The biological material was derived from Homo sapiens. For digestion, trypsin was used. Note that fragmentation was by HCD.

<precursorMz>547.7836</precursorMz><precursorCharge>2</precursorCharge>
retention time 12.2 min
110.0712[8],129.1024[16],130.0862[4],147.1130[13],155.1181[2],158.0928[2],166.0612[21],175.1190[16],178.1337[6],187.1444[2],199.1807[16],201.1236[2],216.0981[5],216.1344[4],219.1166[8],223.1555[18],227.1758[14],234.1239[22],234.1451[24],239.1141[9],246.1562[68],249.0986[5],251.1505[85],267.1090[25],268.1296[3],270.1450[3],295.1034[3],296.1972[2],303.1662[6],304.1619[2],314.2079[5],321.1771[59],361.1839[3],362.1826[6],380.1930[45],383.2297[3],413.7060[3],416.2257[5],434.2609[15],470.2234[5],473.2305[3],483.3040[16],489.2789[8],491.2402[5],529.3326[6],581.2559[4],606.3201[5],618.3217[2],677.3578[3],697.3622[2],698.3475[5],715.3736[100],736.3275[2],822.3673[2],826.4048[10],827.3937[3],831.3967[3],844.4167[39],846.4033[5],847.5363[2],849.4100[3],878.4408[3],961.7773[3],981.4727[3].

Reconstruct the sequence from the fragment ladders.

The uncharged mass of the precursor at m/z 547.7836 (2+) is 1093.553 Da.

With water plus a proton (19.018) as the starting point, the y ladder from the C-terminus reads:
y1 175.1190: +156.1012 = R
y2 246.1562: +71.0372 = A
y3 361.1839: +115.0277 = a mass that would fit D
y4 489.2789: +128.0950 = K
y5 618.3217: +129.0428 = E
y6 715.3736: +97.0519 = P
y7 844.4167: +129.0431 = E
y8 981.4727: +137.0560 = H
Last y ion to MH+: 113.09 = L/I

Here is the b series, read from the N-terminus and starting from a proton (1.007):
b2 251.1505: +250.1432 = a gap (could be H + L/I, in either order)
b3 380.1930: +129.0425 = E
b? 849.4100: +469.2170 = unidentified residues
Delta mass, final b ion to full peptide (MH+ minus water): 227.14 = a gap (could be A + R, or L/I + N, or Q + V, in either order)

Sequence with mass gaps: LHEPEK[115.0277 Da]AR. Any L could be I.

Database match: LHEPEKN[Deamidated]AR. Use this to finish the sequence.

The gap of 115.0277 is N[Deamidated], calculated 115.027.
Its calculated mass is 1093.552 Da, and the precursor gives 1093.553.

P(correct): 99%
Ions assigned: y6 (715.3736), b2 (251.1505), y2 (246.1562), b3 (380.1930), y7 (844.4167), internal-HE (267.1090), a2 (223.1555), y1 (175.1190), y7-H2O (826.4048), internal-HE-CO (239.1141), imm H (110.0712), y4 (489.2789), b3-H2O (362.1826), internal-HE-H2O (249.0986), y8 2+ (491.2402), y6-NH3 (698.3475), internal-PEKN[Deamidated] (470.2234), y3 (361.1839), y7-H2O 2+ (413.7060), b7 (849.4100), y8 (981.4727), y7-NH3 (827.3937), b7-H2O (831.3967), y1-NH3 (158.0928), y5 (618.3217), y6-H2O (697.3622)